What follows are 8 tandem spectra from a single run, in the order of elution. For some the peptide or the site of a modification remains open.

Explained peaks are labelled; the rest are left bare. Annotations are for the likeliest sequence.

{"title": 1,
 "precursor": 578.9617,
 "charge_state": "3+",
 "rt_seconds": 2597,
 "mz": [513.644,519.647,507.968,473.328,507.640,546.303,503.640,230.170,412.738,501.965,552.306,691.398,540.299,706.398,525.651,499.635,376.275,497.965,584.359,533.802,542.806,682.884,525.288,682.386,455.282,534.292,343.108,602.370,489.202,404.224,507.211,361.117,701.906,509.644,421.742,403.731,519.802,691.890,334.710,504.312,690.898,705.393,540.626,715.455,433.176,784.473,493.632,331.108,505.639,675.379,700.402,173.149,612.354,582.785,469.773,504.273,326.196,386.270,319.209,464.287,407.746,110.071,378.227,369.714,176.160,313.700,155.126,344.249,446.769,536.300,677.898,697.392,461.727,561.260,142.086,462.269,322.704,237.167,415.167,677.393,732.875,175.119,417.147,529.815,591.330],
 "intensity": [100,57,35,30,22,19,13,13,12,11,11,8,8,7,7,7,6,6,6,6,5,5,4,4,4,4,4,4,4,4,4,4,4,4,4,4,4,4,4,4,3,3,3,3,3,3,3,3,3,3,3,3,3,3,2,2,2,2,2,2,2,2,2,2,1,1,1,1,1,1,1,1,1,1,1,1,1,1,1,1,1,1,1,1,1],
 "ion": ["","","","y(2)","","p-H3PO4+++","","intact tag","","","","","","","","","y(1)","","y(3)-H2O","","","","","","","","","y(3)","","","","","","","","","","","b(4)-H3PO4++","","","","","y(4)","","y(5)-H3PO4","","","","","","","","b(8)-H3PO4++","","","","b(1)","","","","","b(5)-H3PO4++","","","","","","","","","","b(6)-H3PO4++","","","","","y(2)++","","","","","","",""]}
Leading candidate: (tmt)-RGS(ph)RSS(ph)IEPK(tmt) (prob. 0.75); (tmt)-RGSRS(ph)S(ph)IEPK(tmt) (prob. 0.15); (tmt)-RGS(ph)RS(ph)SIEPK(tmt) (prob. 0.05)
Positional isomers that this scan does not fully resolve.

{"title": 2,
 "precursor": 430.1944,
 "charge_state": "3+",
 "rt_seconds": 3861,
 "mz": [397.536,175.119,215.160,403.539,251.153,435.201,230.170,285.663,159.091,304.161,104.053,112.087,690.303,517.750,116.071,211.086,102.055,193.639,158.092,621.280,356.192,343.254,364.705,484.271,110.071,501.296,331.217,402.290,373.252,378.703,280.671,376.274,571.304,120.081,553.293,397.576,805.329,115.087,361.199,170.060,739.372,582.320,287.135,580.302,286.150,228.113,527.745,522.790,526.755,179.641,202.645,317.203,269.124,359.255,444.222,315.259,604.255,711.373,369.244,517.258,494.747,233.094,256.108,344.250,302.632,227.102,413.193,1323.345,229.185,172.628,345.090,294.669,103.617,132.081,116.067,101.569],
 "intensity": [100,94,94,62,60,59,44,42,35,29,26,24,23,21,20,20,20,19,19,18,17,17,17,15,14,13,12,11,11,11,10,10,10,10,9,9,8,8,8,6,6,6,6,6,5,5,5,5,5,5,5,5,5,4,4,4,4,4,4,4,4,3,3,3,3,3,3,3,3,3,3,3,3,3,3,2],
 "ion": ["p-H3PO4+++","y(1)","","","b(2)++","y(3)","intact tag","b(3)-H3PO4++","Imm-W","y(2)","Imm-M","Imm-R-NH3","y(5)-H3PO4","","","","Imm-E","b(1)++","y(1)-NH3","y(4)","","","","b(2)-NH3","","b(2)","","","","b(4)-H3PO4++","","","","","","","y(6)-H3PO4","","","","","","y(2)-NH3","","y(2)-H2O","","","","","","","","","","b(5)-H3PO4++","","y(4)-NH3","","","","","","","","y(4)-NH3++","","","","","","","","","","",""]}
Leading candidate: (tmt)-RDS(ph)WMER (prob. 0.99)

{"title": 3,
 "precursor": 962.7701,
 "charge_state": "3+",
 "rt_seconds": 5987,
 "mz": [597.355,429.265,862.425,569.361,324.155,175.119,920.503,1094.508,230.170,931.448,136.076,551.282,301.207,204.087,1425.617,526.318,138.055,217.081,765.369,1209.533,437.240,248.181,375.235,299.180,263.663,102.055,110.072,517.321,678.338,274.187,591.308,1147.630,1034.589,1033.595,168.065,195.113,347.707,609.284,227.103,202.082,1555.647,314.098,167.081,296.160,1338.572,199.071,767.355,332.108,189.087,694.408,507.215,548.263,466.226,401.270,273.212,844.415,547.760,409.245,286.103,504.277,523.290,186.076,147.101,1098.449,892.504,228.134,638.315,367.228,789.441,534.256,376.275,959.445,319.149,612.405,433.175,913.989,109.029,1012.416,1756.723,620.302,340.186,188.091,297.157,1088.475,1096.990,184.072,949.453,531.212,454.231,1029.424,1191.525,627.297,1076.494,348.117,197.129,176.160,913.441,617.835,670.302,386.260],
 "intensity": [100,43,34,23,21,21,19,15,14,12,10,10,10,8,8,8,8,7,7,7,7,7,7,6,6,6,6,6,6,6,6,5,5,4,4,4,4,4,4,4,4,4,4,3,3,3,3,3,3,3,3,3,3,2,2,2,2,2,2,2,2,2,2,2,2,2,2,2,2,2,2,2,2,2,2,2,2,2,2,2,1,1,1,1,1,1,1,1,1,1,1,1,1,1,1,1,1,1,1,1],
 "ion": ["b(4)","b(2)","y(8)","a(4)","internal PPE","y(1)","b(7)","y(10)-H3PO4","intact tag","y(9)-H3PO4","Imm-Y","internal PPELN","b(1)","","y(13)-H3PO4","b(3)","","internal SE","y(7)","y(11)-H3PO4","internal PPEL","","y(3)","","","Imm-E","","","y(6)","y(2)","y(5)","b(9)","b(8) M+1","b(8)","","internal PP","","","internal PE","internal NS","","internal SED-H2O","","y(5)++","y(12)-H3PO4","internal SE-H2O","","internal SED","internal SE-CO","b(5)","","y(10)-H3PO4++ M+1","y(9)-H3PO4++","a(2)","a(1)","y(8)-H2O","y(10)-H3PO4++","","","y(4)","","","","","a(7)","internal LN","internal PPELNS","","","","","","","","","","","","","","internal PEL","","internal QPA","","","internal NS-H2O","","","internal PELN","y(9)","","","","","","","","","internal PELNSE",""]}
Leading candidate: (tmt)-AQPAPPELNSESEDYS(ph)PSSSETVR (prob. 0.99)

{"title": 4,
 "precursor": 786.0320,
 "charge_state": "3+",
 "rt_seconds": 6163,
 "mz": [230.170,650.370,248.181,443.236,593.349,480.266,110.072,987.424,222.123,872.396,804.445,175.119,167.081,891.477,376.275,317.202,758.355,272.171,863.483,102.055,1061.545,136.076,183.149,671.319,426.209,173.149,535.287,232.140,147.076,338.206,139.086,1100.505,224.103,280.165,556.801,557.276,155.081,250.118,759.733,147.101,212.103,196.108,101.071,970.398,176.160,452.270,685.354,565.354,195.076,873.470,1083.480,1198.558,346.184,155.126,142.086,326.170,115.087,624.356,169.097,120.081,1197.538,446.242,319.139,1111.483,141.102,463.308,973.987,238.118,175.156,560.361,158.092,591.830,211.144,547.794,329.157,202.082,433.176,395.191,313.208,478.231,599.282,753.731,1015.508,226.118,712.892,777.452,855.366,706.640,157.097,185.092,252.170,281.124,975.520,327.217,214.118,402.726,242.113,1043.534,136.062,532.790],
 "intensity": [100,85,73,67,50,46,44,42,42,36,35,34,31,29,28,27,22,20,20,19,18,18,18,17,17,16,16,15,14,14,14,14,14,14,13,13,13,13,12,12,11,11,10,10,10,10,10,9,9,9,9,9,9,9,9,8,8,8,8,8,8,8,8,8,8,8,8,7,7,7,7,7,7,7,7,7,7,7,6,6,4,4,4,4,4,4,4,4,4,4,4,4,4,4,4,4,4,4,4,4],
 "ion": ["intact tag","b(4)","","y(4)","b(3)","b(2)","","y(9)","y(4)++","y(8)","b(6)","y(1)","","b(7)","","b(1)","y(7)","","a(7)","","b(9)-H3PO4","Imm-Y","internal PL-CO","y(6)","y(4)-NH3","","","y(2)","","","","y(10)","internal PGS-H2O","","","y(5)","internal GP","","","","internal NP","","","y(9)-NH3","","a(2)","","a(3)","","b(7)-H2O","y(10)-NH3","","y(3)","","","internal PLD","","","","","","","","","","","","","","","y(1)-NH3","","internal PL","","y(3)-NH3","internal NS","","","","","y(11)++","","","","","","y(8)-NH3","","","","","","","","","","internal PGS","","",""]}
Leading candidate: (tmt)-SYLGPGSTS(ph)PLDNSNNPNGR (prob. 0.80); (tmt)-SYLGPGST(ph)SPLDNSNNPNGR (prob. 0.20)
Positional isomers that this scan does not fully resolve.

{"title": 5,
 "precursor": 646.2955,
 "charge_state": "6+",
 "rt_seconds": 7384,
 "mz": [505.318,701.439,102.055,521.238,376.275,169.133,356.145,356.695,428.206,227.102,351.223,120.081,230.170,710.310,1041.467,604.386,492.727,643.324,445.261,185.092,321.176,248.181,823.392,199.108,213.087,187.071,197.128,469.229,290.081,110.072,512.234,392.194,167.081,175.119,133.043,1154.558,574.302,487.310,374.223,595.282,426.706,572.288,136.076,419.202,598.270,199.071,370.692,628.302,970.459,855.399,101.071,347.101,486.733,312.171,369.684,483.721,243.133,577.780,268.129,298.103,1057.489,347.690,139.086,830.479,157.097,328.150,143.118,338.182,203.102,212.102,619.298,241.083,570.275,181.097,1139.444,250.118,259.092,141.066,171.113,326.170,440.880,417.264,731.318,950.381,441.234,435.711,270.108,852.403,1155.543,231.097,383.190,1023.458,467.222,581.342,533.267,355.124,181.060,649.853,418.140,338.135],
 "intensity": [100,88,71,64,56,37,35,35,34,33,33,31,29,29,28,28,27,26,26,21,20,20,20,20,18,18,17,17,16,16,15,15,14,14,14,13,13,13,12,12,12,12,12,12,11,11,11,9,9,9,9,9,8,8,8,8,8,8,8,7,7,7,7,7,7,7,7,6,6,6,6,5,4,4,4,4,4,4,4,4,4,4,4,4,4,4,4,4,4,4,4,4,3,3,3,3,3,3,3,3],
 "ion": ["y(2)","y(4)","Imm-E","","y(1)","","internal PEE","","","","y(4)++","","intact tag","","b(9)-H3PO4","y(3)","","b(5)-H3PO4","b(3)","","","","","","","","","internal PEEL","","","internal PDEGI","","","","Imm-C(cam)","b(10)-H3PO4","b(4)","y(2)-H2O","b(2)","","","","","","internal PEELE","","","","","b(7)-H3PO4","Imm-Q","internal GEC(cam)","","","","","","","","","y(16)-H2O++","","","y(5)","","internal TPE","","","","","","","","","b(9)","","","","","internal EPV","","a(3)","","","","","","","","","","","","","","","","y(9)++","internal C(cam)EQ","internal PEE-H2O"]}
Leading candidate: (tmt)-GSAES(ph)PDEGITTTEGEGEC(cam)EQTPEELEPVEK(tmt) (prob. 0.90)

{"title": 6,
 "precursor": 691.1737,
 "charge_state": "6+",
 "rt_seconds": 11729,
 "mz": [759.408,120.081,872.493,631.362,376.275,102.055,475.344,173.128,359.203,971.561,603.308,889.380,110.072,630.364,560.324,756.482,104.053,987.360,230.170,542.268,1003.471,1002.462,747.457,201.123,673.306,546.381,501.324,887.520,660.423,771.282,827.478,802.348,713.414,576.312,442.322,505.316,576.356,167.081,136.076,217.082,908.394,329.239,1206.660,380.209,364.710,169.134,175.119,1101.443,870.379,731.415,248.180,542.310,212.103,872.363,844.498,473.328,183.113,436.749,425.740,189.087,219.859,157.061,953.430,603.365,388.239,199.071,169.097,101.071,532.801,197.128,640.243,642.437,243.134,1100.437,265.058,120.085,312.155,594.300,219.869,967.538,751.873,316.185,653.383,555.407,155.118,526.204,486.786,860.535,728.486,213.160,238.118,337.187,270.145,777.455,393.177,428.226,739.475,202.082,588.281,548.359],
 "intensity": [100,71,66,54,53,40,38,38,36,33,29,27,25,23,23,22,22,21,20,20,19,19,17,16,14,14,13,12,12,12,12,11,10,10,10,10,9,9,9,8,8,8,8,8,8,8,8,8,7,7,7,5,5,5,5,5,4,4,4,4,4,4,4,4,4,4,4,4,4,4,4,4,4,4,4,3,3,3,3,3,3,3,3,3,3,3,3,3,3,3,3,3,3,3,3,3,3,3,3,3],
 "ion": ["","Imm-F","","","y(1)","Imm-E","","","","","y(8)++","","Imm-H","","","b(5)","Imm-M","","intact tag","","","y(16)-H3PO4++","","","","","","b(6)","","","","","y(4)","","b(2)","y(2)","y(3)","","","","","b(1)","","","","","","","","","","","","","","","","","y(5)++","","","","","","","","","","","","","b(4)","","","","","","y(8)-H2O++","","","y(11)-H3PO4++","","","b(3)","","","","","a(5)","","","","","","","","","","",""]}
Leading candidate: (tmt)-VILSNMVSISSEPFGHLVDDGDIS(ph)DPEEHHAEK(tmt) (prob. 0.60); (tmt)-VILSNMVS(ph)ISSEPFGHLVDDGDISDPEEHHAEK(tmt) (prob. 0.20); (tmt)-VILSNMVSIS(ph)SEPFGHLVDDGDISDPEEHHAEK(tmt) (prob. 0.05)
Positional isomers that this scan does not fully resolve.

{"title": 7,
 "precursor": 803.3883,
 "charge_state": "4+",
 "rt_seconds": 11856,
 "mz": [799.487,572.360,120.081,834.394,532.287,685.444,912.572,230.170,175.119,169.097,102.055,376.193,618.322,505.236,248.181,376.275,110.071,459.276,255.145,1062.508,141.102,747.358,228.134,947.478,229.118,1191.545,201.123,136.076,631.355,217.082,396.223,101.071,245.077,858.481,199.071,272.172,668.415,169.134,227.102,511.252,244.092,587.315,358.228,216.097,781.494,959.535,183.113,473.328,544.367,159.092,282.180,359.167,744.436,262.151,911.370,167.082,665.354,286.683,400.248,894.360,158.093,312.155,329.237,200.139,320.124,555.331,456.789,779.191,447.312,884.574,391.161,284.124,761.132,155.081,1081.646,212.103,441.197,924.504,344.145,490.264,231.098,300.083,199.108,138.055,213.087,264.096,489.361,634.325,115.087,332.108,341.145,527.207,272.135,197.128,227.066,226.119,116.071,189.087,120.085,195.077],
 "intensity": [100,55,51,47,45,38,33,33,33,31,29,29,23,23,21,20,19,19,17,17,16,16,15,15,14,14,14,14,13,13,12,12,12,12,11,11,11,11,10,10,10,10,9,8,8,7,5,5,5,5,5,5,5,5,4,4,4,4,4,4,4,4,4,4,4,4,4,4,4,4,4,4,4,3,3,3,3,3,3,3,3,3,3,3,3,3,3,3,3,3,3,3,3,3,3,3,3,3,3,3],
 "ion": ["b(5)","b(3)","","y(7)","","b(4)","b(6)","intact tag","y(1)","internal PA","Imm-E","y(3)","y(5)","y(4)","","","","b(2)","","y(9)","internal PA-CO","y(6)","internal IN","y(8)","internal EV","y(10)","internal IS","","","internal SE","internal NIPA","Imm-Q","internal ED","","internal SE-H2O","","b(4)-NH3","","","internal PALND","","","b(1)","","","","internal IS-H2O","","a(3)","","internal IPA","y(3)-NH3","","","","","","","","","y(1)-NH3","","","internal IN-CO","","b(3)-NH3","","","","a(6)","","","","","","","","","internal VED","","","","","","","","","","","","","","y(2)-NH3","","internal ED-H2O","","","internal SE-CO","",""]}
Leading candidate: (tmt)-QTLINIPALNDSDS(ph)EVEDISEIESNR (prob. 0.50); (tmt)-QTLINIPALNDS(ph)DSEVEDISEIESNR (prob. 0.45)
Positional isomers that this scan does not fully resolve.

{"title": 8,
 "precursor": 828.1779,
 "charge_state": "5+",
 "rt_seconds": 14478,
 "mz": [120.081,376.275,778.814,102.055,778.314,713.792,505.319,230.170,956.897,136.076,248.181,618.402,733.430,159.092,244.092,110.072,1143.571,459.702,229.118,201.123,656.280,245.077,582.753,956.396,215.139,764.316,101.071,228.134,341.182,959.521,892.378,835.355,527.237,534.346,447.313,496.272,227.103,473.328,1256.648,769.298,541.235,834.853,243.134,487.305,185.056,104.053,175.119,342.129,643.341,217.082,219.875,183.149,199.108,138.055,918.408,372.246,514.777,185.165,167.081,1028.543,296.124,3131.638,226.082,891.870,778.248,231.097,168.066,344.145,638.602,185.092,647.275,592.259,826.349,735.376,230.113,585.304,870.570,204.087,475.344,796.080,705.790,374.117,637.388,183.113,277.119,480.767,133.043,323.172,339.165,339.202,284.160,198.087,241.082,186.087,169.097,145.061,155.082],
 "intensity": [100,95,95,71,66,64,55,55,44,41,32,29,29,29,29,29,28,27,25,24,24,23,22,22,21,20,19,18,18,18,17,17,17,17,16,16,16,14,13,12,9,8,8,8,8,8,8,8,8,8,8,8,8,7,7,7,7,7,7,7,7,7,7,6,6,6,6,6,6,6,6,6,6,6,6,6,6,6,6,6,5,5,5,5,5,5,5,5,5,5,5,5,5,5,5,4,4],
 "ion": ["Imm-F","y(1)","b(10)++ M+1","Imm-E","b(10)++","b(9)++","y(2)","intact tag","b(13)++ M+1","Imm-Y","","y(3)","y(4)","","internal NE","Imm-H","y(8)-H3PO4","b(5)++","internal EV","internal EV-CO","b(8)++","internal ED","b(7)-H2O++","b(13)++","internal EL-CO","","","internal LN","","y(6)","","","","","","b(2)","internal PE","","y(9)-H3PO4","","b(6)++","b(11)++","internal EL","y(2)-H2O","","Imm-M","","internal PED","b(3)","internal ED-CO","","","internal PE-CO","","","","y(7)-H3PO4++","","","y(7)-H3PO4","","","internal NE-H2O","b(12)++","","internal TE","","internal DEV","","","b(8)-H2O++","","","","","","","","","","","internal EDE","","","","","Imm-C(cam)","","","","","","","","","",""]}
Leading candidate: (tmt)-EHFC(cam)DYTEDELNEILNGMDEVLDS(ph)PEDLEK(tmt) (prob. 0.99)

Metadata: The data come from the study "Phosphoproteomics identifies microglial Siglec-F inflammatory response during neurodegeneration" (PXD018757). Sample: Mus musculus. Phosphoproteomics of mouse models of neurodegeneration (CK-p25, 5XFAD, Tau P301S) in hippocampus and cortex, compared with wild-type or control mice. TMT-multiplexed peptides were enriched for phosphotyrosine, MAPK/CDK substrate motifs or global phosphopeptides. Sample conditions: method: TMT labelled, phosphopeptide enrichment, LC-MS/MS. Enzymatic digestion was performed using trypsin. For these spectra the fragmentation method was HCD.